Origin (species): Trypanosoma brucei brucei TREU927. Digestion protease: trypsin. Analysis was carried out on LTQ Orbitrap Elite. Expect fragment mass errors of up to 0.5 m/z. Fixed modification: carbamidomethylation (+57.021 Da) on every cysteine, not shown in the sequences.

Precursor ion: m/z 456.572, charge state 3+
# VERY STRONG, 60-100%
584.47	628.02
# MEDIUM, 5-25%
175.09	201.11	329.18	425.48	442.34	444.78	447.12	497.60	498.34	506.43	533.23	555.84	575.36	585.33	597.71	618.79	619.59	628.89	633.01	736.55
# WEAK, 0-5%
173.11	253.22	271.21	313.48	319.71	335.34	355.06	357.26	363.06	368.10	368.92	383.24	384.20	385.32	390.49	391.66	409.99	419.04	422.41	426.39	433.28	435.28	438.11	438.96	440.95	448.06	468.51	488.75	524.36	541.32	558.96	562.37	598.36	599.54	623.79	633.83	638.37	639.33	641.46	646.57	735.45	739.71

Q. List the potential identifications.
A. ISGVQTGSPTHQR
Probability correct: 99%

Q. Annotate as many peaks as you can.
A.
175.09 → y1
541.32 → y4
638.37 → y5
506.43 → y9^2
584.47 → y11^2
628.02 → y12^2
201.11 → b2
357.26 → b4
575.36 → y11-H2O^2
173.11 → a2

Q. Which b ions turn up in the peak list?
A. b2 and b4.

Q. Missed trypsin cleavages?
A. No missed sites.